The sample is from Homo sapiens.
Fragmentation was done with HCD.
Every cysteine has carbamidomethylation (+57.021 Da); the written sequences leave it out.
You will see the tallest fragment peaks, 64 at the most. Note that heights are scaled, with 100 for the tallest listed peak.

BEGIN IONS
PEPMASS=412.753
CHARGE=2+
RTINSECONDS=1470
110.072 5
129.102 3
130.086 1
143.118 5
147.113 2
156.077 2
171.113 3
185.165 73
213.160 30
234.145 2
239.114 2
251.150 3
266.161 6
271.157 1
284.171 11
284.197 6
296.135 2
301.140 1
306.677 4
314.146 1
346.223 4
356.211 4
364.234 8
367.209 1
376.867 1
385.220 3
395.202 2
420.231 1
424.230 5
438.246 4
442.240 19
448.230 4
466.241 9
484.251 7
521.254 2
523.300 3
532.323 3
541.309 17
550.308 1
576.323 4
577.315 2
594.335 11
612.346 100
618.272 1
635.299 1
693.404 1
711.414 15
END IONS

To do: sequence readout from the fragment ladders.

Charge 2+ and m/z 412.753 put the neutral mass of the precursor at 823.491 Da.

y ions, from the C-terminus, starting at water plus a proton (19.018):
y1 147.113: +128.095 = K
y2 284.171: +137.058 = H
y3 385.220: +101.049 = T
y4 442.240: +57.020 = G
y5 541.309: +99.069 = V
y6 612.346: +71.037 = A
y7 711.414: +99.068 = V
Delta mass, final y ion to intact peptide (MH+): 113.08 = L/I

b series, read from the N-terminus, beginning at a proton (1.007):
b2 213.160: +212.153 = possibly L/I + V
b3 284.197: +71.037 = A

Assigned peptide LVAVGTHK, theoretical mass 823.492 Da. Caveat: nothing in these steps tells L from I.

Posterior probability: 99%
Peak assignments: 612.346 is y(6), 185.165 is a(2), 213.160 is b(2), 442.240 is y(4), 541.309 is y(5), 711.414 is y(7), 594.335 is y(6)-H2O, 284.171 is y(2), 266.161 is y(2)-H2O, 284.197 is b(3), 143.118 is internal VA-CO, 424.230 is y(4)-H2O, 110.072 is immonium H, 306.677 is y(6)²⁺, 356.211 is y(7)²⁺, 171.113 is internal VA, 523.300 is y(5)-H2O, 385.220 is y(3), 129.102 is y(1)-H2O, 147.113 is y(1), 296.135 is internal GTH, 395.202 is internal VGTH, 239.114 is internal TH, 271.157 is y(5)²⁺, 130.086 is y(1)-NH3, 367.209 is y(3)-H2O, 693.404 is y(7)-H2O